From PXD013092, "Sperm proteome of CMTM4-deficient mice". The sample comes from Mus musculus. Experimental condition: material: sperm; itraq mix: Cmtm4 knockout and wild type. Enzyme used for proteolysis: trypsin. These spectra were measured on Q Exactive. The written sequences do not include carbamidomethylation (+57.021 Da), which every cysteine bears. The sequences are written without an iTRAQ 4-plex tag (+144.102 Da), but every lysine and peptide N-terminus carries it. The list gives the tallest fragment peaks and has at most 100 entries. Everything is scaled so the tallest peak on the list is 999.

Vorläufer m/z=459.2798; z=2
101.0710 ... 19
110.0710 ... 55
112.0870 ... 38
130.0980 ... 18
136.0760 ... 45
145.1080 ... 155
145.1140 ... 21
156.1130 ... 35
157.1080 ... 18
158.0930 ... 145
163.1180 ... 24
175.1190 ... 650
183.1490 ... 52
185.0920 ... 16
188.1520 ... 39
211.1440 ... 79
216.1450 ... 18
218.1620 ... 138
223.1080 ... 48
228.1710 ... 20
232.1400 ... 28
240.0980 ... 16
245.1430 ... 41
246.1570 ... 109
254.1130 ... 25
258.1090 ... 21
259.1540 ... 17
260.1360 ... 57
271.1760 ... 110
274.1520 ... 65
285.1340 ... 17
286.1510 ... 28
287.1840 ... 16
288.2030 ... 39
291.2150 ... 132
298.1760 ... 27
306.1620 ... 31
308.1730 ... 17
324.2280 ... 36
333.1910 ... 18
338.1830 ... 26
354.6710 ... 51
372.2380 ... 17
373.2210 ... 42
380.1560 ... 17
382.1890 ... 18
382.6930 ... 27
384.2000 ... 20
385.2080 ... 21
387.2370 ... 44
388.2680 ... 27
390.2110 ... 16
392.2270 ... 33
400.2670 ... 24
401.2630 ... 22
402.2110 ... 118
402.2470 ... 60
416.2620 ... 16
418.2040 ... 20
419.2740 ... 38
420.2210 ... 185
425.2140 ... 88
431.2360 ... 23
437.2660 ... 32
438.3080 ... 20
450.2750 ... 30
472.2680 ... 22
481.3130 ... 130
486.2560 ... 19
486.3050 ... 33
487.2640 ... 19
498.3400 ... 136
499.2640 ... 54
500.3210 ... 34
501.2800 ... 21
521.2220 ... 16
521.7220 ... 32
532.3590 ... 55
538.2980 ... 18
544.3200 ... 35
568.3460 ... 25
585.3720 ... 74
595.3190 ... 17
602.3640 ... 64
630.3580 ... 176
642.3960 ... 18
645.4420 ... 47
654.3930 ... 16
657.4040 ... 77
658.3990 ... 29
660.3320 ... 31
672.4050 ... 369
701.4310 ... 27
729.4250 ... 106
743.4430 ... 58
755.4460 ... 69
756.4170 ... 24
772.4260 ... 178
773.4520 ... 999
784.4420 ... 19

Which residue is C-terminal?
R, that is, arginine.

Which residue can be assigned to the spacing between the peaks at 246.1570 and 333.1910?
The interval measures 87.0340 and matches serine (S), residue mass 87.0320.

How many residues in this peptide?
Its length is 7 residues.

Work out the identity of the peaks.
* 175.12 = y1
* 288.20 = y2
* 498.34 = y4
* 585.37 = y5
* 672.41 = y6
* 246.16 = b1
* 333.19 = b2
* 420.22 = b3
* 630.36 = b5
* 743.44 = b6
* 157.11 = y1-18
* 158.09 = y1-17
* 271.18 = y2-17
* 481.31 = y4-17
* 568.35 = y5-17
* 654.39 = y6-18
* 402.21 = b3-18
* 499.26 = b4-18
* 218.16 = a1
* 392.23 = a3
* 602.36 = a5
* 450.28 = precursor-18^2+
* 298.18 = internal SPL
* 324.23 = internal PLL
* 385.21 = internal SSPL
* 112.09 = imm R-17
* 145.11 = whole tag

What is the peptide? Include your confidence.
TSSPLLR [95%]

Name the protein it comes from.
NADH:ubiquinone oxidoreductase core subunit V3 (Ndufv3, Q3U422), residues 342 to 348.

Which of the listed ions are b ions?
b1, b2, b3, b5 and b6.

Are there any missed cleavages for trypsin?
Missed sites: 0.

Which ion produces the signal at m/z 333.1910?
m/z 333.1910 is b2: the first 2 residues (TS), charge 1+.